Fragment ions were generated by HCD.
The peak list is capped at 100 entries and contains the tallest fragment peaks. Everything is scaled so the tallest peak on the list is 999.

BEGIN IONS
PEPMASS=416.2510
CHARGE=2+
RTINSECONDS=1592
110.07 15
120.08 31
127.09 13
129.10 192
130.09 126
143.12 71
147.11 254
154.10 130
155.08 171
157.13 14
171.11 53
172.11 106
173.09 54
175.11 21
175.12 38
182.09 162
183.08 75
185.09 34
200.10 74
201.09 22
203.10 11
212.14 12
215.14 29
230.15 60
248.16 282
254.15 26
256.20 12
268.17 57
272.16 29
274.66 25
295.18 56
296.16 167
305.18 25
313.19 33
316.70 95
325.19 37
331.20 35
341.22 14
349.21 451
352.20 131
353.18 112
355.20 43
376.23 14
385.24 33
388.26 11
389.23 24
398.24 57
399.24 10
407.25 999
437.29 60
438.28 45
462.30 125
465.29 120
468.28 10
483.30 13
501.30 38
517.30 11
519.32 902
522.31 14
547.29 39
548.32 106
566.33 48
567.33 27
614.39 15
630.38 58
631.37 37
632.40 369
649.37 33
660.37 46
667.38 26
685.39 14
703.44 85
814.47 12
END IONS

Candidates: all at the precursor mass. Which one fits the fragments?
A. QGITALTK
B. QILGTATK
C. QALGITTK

Candidate C. How many b and y ions does each candidate match? 4 for A, 4 for B and 12 for C.

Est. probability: 0.99
Peak labels: 407.25 -> precursor-H2O++; 519.32 -> y5; 349.21 -> y3; 632.40 -> y6; 248.16 -> y2; 147.11 -> y1; 129.10 -> y1-H2O; 296.16 -> b3-NH3; 182.09 -> b2-H2O; 352.20 -> b4-H2O; 130.09 -> y1-NH3; 462.30 -> y4; 465.29 -> b5-H2O; 353.18 -> b4-NH3; 172.11 -> a2; 316.70 -> y6++; 703.44 -> y7; 183.08 -> b2-NH3; 200.10 -> b2; 143.12 -> LG-CO internal; 230.15 -> y2-H2O; 295.18 -> b3-H2O; 171.11 -> LG internal; 566.33 -> b6-H2O; 501.30 -> y5-H2O; 331.20 -> y3-H2O; 185.09 -> TT-H2O internal; 313.19 -> b3; 272.16 -> GIT internal; 215.14 -> IT internal; 254.15 -> GIT-H2O internal; 667.38 -> b7-H2O; 175.11 -> TT-CO internal; 614.39 -> y6-H2O; 685.39 -> b7; 483.30 -> b5; 203.10 -> TT internal